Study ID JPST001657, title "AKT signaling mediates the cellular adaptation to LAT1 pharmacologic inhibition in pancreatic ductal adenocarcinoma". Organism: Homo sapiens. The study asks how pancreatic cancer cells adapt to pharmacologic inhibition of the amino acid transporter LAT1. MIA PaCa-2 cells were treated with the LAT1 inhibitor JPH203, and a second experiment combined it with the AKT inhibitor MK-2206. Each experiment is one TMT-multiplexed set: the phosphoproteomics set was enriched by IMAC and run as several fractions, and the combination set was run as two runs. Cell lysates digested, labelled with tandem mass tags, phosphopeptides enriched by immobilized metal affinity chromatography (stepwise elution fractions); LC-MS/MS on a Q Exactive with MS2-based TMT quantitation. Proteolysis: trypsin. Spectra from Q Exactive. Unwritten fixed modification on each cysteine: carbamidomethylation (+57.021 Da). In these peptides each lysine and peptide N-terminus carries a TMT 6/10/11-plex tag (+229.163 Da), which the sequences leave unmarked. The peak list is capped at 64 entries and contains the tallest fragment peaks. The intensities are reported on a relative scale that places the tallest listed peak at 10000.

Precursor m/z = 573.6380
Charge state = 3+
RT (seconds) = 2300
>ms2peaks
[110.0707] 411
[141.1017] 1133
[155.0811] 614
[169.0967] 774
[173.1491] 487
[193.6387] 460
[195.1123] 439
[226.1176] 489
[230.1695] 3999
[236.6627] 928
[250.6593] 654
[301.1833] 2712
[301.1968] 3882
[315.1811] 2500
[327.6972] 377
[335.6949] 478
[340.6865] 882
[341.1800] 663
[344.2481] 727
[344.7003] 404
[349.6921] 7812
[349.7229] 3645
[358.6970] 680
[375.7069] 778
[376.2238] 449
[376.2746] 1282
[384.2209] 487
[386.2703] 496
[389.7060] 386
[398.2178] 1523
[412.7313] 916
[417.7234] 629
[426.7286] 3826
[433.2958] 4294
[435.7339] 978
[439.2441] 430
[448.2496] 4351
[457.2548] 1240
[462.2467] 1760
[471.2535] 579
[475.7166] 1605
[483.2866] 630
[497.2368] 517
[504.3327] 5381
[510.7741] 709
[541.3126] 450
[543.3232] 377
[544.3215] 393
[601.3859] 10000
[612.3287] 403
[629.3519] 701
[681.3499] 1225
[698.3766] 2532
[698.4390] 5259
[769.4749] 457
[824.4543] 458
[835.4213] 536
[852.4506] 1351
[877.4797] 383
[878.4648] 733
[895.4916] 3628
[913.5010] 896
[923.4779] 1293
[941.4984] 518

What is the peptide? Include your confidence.
RNES(ph)PGAPPAGK
Chance of being right: 99%
Alternatives: none found

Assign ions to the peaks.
{"601.3859": "y4", "349.6921": "b4-H3PO4²⁺", "504.3327": "y3", "698.4390": "y5", "433.2958": "y2", "230.1695": "tag ion", "301.1968": "y4²⁺", "426.7286": "b6-H3PO4²⁺", "349.7229": "y5²⁺", "698.3766": "b4-H3PO4", "315.1811": "b3²⁺", "462.2467": "b7-H3PO4²⁺", "475.7166": "b6²⁺", "398.2178": "b5-H3PO4²⁺", "852.4506": "b6-H3PO4", "376.2746": "y1", "141.1017": "internal AP-CO", "169.0967": "internal AP", "510.7741": "b8-H3PO4²⁺", "629.3519": "b3", "250.6593": "b2²⁺", "483.2866": "b2-NH3", "155.0811": "internal PG", "386.2703": "b1", "226.1176": "internal PGA", "193.6387": "b1²⁺", "769.4749": "y6", "195.1123": "internal PP", "612.3287": "b3-NH3"}

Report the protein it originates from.
Regulator of G-protein signaling 3 (RGS3, P49796), residues 1041 to 1052.

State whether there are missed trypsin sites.
1, C-terminal to R1.